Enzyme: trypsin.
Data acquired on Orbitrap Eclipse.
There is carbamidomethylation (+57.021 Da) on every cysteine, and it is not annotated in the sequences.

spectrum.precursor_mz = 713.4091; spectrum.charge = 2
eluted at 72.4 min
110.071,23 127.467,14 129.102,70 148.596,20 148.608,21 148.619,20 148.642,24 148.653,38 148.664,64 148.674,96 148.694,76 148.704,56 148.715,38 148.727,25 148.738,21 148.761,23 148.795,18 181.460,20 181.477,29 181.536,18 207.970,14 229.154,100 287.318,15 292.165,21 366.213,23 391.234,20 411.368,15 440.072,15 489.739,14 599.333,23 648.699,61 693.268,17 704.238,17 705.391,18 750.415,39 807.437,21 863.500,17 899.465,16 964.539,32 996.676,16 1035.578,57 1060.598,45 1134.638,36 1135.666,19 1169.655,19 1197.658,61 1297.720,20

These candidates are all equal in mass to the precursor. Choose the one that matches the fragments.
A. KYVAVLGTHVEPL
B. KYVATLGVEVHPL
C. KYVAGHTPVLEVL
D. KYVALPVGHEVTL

It's B: KYVATLGVEVHPL.

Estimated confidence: confident
Ion assignments: 229.154: y2, 1197.658: b11, 1035.578: y10, 1060.598: b10, 750.415: y7, 1134.638: y11, 964.539: y9, 599.333: b11^2, 366.213: y3, 110.071: immonium H, 292.165: b2, 1297.720: y12, 391.234: b3, 863.500: y8